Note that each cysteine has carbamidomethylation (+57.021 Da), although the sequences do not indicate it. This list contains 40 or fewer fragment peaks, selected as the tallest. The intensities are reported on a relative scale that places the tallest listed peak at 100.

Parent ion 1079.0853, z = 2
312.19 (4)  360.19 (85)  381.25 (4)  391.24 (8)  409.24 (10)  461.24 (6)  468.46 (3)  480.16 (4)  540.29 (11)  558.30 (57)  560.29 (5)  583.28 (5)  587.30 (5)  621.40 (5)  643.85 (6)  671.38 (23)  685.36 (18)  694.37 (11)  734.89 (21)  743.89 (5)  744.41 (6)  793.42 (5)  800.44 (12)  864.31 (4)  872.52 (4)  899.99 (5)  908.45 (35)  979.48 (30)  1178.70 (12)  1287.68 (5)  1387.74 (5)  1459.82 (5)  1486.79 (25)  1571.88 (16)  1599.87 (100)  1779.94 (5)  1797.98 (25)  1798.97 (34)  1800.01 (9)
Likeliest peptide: RPEEAPLDAPPLTVLPTPLM
Conf.: confident, 99%
Molecular formula: C98H161N23O29S
Calculated monoisotopic mass: 2156.1551 Da
Intensity explained: 91%
Bond coverage: 11 of 19
From protein: DUF4123 domain-containing protein (MXAN_4169, Q1D4S9)
Residues: 156-175
Taxon: Myxococcus xanthus
Order taken from the database: R1-A5, P6-L7, P18-M20
Assignments: internal PLT (312.19), y3 (360.19), internal PPLT (409.24), y4 (461.24), y5-H2O (540.29), y5 (558.30), b5 (583.28), b11(2+) (587.30), internal PPLTVL (621.40), b12(2+) (643.85), y6 (671.38), b13-H2O(2+) (685.36), b13(2+) (694.37), b14-H2O(2+) (734.89), b14(2+) (743.89), b7 (793.42), b15(2+) (800.44), b8 (908.45), b9 (979.48), y11 (1178.70), b13 (1387.74), y14-H2O (1459.82), b14 (1486.79), a15 (1571.88), b15 (1599.87), b17-H2O (1779.94), b17 (1797.98), b17 isotope (1798.97)

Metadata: Species of origin: Myxococcus xanthus DK 1622. Experimental condition: strain: DK1622 background; material: cells. The proteins had been digested by trypsin. MS instrument: Orbitrap Exploris 480 | fragmentation: HCD.